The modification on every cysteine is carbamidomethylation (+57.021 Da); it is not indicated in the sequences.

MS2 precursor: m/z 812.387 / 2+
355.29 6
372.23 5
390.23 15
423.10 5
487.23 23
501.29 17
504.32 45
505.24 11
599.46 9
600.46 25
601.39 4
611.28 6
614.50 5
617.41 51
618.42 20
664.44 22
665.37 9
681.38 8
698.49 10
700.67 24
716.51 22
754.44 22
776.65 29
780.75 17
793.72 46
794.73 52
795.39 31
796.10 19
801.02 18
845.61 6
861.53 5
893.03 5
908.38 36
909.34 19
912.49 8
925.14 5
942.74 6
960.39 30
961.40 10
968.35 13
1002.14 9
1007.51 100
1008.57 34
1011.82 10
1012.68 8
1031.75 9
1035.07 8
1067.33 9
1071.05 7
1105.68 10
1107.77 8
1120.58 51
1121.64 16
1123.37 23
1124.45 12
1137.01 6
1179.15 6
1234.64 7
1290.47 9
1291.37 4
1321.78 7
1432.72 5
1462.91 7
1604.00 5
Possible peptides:
- (pyro)-QLFEYDEVLNSQR: secure, 99%
Theoretical neutral mass: 1622.7577 Da; Neutral mass: 1622.759 Da
Peak annotations:
| m/z | ion |
|---|---|
| 355.29 | b3-NH3 |
| 390.23 | y3 |
| 487.23 | y4-NH3 |
| 501.29 | b4 |
| 504.32 | y4 |
| 505.24 | y4+i |
| 599.46 | y5-H2O |
| 600.46 | y5-NH3 |
| 601.39 | y5-NH3+i |
| 617.41 | y5 |
| 618.42 | y5+i |
| 664.44 | b5 |
| 665.37 | b5+i |
| 698.49 | y6-H2O |
| 700.67 | y11²⁺ |
| 716.51 | y6 |
| 845.61 | y7 |
| 908.38 | b7 |
| 909.34 | b7+i |
| 960.39 | y8 |
| 961.40 | y8+i |
| 1007.51 | b8 |
| 1008.57 | b8+i |
| 1105.68 | y9-H2O |
| 1120.58 | b9 |
| 1121.64 | b9+i |
| 1321.78 | b11 |
| 1432.72 | b12-NH3 |

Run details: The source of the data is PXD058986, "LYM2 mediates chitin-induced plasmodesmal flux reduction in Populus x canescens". Sampled organism(s): Populus tremula x Populus alba. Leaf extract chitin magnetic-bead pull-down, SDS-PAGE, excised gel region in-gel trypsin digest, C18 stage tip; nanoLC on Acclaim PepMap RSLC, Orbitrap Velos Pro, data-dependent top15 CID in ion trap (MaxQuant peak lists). Recorded for this sample: strain: INRA 717-1B4; material: leaf; extract: chitin bead affinity pull-down, SDS-PAGE gel slice in-gel tryptic digest. The digestion used trypsin. Instrument of acquisition: LTQ Orbitrap Velos. Low-resolution MS/MS; allow 0.5 m/z on fragment masses.